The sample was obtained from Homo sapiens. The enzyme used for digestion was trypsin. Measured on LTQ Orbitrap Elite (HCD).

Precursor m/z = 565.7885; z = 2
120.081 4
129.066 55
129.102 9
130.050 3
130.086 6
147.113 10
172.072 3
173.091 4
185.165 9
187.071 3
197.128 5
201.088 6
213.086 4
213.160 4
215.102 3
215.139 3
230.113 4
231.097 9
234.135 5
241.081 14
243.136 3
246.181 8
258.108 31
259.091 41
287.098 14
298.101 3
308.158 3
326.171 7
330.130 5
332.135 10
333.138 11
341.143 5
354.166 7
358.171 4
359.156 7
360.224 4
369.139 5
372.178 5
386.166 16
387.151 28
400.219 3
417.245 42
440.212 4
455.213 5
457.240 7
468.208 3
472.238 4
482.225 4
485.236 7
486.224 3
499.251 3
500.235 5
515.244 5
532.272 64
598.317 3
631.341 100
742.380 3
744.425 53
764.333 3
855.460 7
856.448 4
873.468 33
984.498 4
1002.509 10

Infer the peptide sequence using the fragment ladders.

The precursor at m/z 565.7885 with charge 2+ has a neutral mass of 1129.562 Da.

Stepping through the y ions from the C-terminus, beginning from water plus a proton (19.018):
y1 147.113: +128.095 = K
y2 246.181: +99.068 = V
y3 360.224: +114.043 = N
y4 417.245: +57.021 = G
y5 532.272: +115.027 = D
y6 631.341: +99.069 = V
y7 744.425: +113.084 = L/I
y8 873.468: +129.043 = E
y9 1002.509: +129.041 = E
What is left from the last y ion to MH+: 128.06 = possibly Q, or A + G (order not shown)

Beginning at a proton (1.007), read the b ions from the N-terminus:
b? 129.066: +128.059 = possibly Q, or A + G (order not shown)
b? 258.108: +129.042 = E
b? 387.151: +129.043 = E
b? 500.235: +113.084 = L/I

These singly charged ions give only part of the sequence: (128.059 Da)EELVDGNVK. Read L as L or I.

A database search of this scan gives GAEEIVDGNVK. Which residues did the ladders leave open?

Gap 128.059 -> GA (128.059)
The whole peptide comes to 1129.562 Da, against 1129.562 measured.

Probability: 0.99
Fragment assignments: {"147.113": "y1", "246.181": "y2", "360.224": "y3", "417.245": "y4", "532.272": "y5", "631.341": "y6", "744.425": "y7", "873.468": "y8", "1002.509": "y9", "129.066": "b2", "258.108": "b3", "387.151": "b4", "500.235": "b5", "129.102": "y1-H2O", "130.086": "y1-NH3", "400.219": "y4-NH3", "515.244": "y5-NH3", "855.460": "y8-H2O", "856.448": "y8-NH3", "984.498": "y9-H2O", "369.139": "b4-H2O", "482.225": "b5-H2O", "230.113": "a3", "359.156": "a4", "472.238": "a5", "172.072": "int(GN)", "173.091": "int(AE-CO)", "185.165": "int(IV-CO)", "201.088": "int(AE)", "213.160": "int(IV)", "215.102": "int(VD)", "215.139": "int(EI-CO)", "231.097": "int(EE-CO)", "241.081": "int(EE-H2O)", "243.136": "int(EI)", "259.091": "int(EE)", "287.098": "int(DGN)", "330.130": "int(AEE)", "354.166": "int(EEI-H2O)", "372.178": "int(EEI)", "386.166": "int(VDGN)"}